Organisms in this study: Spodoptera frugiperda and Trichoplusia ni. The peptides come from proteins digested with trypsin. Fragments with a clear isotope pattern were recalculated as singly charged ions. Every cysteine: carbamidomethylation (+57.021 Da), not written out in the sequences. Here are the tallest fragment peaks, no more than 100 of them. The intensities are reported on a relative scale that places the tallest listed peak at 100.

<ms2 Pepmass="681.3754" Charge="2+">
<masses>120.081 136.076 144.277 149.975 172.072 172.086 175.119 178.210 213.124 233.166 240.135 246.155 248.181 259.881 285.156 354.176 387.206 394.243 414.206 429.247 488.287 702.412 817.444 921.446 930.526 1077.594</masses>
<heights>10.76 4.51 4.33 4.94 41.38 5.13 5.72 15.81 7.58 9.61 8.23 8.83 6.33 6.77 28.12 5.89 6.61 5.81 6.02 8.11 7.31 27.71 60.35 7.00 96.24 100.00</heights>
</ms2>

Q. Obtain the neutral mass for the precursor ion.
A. From (m/z − 1.00728) × 2 we get 1360.736 Da.

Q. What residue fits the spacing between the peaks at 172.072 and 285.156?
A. It works out to 113.084, which fits leucine or isoleucine (L/I) (residue mass 113.084).

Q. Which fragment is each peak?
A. Imm-F (120.081), b2 (172.072), y1 (175.119), y2 (246.155), b3 (285.156), b4-H2O (414.206), y4 (488.287), y6 (702.412), y7 (817.444), y8 (930.526), y9 (1077.594)

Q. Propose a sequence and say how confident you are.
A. GNIFLN(deam)TLLEAR
Conf.: 0.99

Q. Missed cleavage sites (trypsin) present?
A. No missed cleavages.

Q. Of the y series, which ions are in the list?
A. y1, y2, y4, y6, y7, y8 and y9.